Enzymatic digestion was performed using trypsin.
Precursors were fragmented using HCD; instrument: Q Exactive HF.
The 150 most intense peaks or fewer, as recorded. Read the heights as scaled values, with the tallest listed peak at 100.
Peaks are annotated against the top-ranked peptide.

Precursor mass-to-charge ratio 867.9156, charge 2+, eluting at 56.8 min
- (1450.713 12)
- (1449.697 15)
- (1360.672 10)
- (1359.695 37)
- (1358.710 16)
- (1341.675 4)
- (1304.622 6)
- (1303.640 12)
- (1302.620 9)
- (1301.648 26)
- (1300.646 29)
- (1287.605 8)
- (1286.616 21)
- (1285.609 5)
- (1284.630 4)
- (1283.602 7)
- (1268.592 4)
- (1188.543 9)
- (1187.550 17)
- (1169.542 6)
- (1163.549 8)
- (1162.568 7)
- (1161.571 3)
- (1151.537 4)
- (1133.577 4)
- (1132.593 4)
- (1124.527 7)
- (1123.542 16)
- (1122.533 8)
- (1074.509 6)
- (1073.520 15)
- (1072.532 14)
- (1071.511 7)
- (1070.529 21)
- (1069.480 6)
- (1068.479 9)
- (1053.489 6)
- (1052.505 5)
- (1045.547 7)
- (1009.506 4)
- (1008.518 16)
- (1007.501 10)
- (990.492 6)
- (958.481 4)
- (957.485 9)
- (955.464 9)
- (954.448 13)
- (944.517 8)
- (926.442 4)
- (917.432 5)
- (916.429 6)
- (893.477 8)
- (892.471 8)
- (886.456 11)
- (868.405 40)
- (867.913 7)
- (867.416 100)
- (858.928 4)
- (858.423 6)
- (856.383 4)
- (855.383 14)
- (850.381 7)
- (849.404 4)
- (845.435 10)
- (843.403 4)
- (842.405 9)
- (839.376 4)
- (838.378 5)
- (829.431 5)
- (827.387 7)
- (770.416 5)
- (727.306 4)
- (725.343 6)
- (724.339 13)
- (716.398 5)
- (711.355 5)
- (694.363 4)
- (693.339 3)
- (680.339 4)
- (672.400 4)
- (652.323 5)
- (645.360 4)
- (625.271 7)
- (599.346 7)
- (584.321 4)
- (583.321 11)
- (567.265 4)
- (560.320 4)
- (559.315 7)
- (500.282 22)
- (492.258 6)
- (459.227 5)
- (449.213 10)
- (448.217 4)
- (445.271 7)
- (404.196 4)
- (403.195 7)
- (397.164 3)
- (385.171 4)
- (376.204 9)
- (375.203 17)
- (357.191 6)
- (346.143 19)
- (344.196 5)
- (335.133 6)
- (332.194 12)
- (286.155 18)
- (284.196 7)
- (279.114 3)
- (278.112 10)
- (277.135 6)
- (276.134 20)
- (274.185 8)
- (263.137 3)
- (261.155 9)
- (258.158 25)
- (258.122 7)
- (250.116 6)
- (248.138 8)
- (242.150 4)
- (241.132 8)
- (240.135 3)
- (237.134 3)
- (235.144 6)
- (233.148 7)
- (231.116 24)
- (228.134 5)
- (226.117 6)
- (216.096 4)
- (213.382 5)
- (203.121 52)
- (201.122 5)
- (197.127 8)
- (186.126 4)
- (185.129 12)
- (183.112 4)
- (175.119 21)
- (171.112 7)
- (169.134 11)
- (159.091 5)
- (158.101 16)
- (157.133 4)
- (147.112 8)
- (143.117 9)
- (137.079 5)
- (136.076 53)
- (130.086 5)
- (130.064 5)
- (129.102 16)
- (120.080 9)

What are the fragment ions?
[(136.076, "immonium Y"), (258.158, "a2"), (500.282, "y4"), (1286.616, "y12"), (175.119, "y1"), (286.155, "b2"), (1187.550, "y11"), (1449.697, "y13"), (1072.532, "y10"), (1450.713, "y13 M+1"), (886.456, "y8"), (449.213, "b3"), (957.485, "y9"), (867.913, "p^2+"), (599.346, "y5"), (1169.542, "y11-H2O"), (159.091, "immonium W"), (137.079, "immonium Y M+1"), (829.431, "y7"), (711.355, "y6-NH3"), (958.481, "y9 M+1"), (1268.592, "y12-H2O")]

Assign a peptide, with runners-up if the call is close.
WVYVDDAGTEVPIDR (90%)

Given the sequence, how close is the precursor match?
Expected m/z 867.9203; deviation -5.4 ppm.